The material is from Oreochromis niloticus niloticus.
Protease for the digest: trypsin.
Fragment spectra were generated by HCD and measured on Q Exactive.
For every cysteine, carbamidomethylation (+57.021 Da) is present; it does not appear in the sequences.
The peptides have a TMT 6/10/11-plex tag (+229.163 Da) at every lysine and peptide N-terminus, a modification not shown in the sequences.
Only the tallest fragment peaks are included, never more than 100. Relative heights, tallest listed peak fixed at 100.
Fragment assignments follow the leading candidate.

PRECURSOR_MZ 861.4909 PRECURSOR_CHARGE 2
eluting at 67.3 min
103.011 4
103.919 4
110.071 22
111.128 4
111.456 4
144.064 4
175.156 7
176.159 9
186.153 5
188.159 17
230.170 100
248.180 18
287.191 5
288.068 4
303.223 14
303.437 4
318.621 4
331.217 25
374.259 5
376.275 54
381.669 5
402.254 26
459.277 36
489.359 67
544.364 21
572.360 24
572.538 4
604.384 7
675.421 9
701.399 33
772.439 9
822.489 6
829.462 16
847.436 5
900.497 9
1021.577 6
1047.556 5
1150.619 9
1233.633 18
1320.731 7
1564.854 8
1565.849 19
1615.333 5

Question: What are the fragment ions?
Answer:
y1 +K: 376.275
y2 +L: 489.359
y3 +D: 604.384
y4 +A: 675.421
y5 +F: 822.489
y8 +AGA: 1021.577
y9 +E: 1150.619
y11 +GI: 1320.731
b1 +T: 331.217
b2 +A: 402.254
b3 +G: 459.277
b4 +I: 572.360
b5 +E: 701.399
b6 +A: 772.439
b7 +G: 829.462
b8 +A: 900.497
b9 +F: 1047.556
b11 +AD: 1233.633
a1: 303.223
a2: 374.259
a4: 544.364
cleaved tag: 230.170

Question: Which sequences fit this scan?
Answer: TAGIEAGAFADLK (very high, 99%)